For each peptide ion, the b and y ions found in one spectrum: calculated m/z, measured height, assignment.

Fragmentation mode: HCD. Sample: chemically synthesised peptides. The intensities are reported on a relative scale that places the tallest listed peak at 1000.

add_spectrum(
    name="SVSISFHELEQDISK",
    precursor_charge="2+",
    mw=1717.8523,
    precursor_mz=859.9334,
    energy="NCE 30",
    Mz=[147.113,187.108,234.145,274.140,347.229,462.256,474.256,549.775,590.314,623.309,666.825,686.823,719.357,723.367,758.383,766.883,816.417,832.441,887.426,961.484,1000.510,1098.543,1129.552,1245.611,1257.611,1332.643,1372.638,1485.722,1532.759],
    RelativeIntensity=[342,269,770,491,377,145,55,241,219,66,469,76,182,367,239,1000,56,341,231,440,82,736,305,361,74,749,516,280,180],
    assignment=["y1","b2","y2","b3","y3","y4","b5","y9++","y5","y10++","y11++","b12++","y6","y12++","b7","y13++","y14++","y7","b8","y8","b9","y9","b10","y10","b11","y11","b12","b13","y13"]
)

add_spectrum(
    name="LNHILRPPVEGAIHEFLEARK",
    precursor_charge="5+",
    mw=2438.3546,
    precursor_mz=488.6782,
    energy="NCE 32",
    Mz=[147.113,187.629,228.134,282.177,343.854,365.193,374.251,382.227,422.761,424.235,446.748,471.288,478.277,503.294,515.277,516.632,520.822,559.646,564.974,571.819,585.343,607.338,608.669,613.854,616.378,635.849,646.363,649.372,654.702,689.378,692.397,700.370,705.914,763.446,892.489,1029.548,1297.738],
    RelativeIntensity=[1000,323,349,83,355,405,663,135,302,122,246,154,196,784,898,248,199,542,107,180,267,176,132,272,465,415,242,394,557,122,268,320,129,635,377,109,109],
    assignment=["y1","y3++","b2","b7+++","y8+++","b3","y3","y6++","b7++","y11+++","y7++","b8++","b4","y4","y8++","b14+++","b9++","b15+++","y15+++","y9++","b10++","y10++","b16+++","b11++","y5","y11++","b17+++","b12++","y17+++","b18+++","y18+++","y12++","b13++","y6","y7","y8","b12"]
)

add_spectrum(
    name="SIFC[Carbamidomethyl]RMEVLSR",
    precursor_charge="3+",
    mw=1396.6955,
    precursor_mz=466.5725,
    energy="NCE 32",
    Mz=[175.119,201.123,262.151,348.192,375.235,398.186,445.747,474.303,525.763,599.297,603.346,655.839,664.324,734.387,795.364,924.407,1023.475],
    RelativeIntensity=[60,62,20,3,40,3,25,48,145,1000,23,19,3,36,3,4,15],
    assignment=["y1","b2","y2","b3","y3","b6++","y7++","y4","y8++","y9++","y5","y10++","b5","y6","b6","b7","b8"]
)

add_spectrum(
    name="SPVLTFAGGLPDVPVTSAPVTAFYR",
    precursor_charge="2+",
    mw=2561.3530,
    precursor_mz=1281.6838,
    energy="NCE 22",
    Mz=[175.119,284.160,338.182,397.245,485.251,498.292,556.288,645.361,657.336,716.398,773.419,810.425,830.441,853.457,866.967,923.989,924.494,943.525,1011.526,1033.041,1040.578,1083.565,1112.573,1140.107,1155.604,1211.642,1254.673,1308.695,1407.763,1450.794,1551.842,1619.843,1709.911,1732.927,1789.948,1846.970,1918.007],
    RelativeIntensity=[60,24,74,56,102,65,48,60,81,184,75,9,177,264,9,10,57,1000,43,15,16,18,84,19,33,9,334,494,56,34,17,680,51,31,30,58,19],
    assignment=["y1","b3","y2","b4","y3","b5","y4","b6","y5","b7","b8","y15++","b9","y7","y16++","y18++","y8","b10","y9","y20++","b11","y21++","y10","y22++","b12","y11","b13","y12","y13","b15","b16","y15","b18","y16","y17","y18","y19"]
)

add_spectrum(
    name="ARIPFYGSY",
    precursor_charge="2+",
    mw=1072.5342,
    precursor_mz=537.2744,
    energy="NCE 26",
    Mz=[182.081,219.645,228.146,269.113,293.179,326.135,341.230,374.711,403.221,438.282,446.737,489.198,585.351,636.266,733.319,748.414,805.436,846.403,892.468],
    RelativeIntensity=[1000,6,103,534,5,180,212,42,173,23,157,104,578,14,148,894,903,57,926],
    assignment=["y1","b4++","b2","y2","b5++","y3","b3","b6++","b7++","b4","b8++","y4","b5","y5","y6","b6","b7","y7","b8"]
)

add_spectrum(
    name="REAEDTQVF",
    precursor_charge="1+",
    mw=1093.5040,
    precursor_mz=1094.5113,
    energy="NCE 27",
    Mz=[286.151,486.231,601.258,702.305,830.364,929.432],
    RelativeIntensity=[46,141,1000,55,71,210],
    assignment=["b2","b4","b5","b6","b7","b8"]
)

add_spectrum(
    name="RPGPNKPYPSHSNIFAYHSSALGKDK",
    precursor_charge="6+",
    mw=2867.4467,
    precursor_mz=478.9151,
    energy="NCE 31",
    Mz=[147.113,224.132,254.161,262.140,280.674,311.183,314.838,359.708,369.193,374.217,390.235,392.872,403.224,408.235,411.216,440.227,441.895,447.256,455.748,471.754,478.241,479.589,504.275,515.936,522.278,546.614,547.791,553.285,560.340,564.958,588.637,588.804,592.301,616.320,631.377,650.373,653.662,662.338,708.017,716.858,718.409,718.880,773.400,805.441,819.418,882.452,931.463,942.500],
    RelativeIntensity=[291,89,918,370,55,560,98,30,25,70,60,44,165,109,71,98,70,1000,167,500,489,337,77,181,608,30,151,184,120,50,54,317,142,203,91,335,468,315,83,157,125,87,97,293,72,88,40,73],
    assignment=["y1","y4++","b2","y2","y5++","b3","y9+++","y7++","y10+++","b7++","y3","y11+++","y8++","b4","b11+++","b12+++","y12+++","y4","b8++","y9++","b13+++","y13+++","b9++","b14+++","b5","y15+++","b10++","y10++","y5","b15+++","b16+++","y11++","y16+++","b11++","y6","b6","y18+++","y12++","y19+++","b13++","y7","y13++","b14++","y8","y15++","b16++","y17++","y9"]
)

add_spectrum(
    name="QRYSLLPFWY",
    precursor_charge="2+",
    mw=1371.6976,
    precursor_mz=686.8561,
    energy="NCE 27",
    Mz=[182.081,285.167,368.160,381.219,429.745,448.230,503.279,515.229,535.262,596.319,612.282,648.346,725.366,761.430,858.483,1005.552,1191.631],
    RelativeIntensity=[44,12,321,31,161,5,45,15,10,134,346,93,34,1000,15,875,58],
    assignment=["y1","b2","y2","b6++","b7++","b3","b8++","y3","b4","b9++","y4","b5","y5","b6","b7","b8","b9"]
)